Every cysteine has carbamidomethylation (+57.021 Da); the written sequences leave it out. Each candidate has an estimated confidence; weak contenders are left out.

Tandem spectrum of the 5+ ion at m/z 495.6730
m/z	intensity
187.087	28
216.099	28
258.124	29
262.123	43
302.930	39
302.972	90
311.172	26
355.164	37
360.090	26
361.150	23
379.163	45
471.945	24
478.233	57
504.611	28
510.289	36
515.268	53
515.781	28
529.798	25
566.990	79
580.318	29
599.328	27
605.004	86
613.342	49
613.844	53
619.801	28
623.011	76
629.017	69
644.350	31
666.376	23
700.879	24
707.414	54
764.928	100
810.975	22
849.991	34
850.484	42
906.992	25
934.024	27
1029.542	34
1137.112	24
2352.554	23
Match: YSQVLANGLDNKLREDLERLK
Reliability: probable
Competing matches: -
Mods: none
Theoretical neutral mass: 2473.3289 Da
Mass error: -0.1 ppm
Matched intensity: 39%
Source protein: Small ribosomal subunit protein uS13 (RPS18, P62269)
Location: 95-115
Taxon: Homo sapiens
Residues whose order the peaks leave open: Y1-Q3, L5-A6, G8-L9, N11-L13, R14-K21
Matched peaks: b3-H2O (361.150), b3 (379.163), y11+++ (471.945), b4 (478.233), y12+++ (510.289), y8++ (529.798), y14+++ (566.990), y15+++ (605.004), b6-H2O (644.350), y17+++ (666.376), y11++ (707.414), y12++ (764.928), y14++ (849.991), y15++ (906.992)

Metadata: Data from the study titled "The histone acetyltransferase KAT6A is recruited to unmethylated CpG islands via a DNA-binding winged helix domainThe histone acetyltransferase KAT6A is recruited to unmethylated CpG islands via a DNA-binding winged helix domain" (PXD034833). The sample originates from Homo sapiens. Affinity purification–mass spectrometry to identify interaction partners of the histone acetyltransferase KAT6A. FLAG-HA-tagged wild-type KAT6A, a winged helix WH1 KQ-AA DNA-binding mutant and a FLAG-HA-GFP control were stably expressed in HEK293 cells and immunoprecipitated, in biological triplicates. Sample conditions: strain: HEK293; material: cells; extract: FLAG immunoprecipitation. The proteins underwent trypsin digestion. The fragmentation method was HCD, and the measurements were made on Q Exactive HF.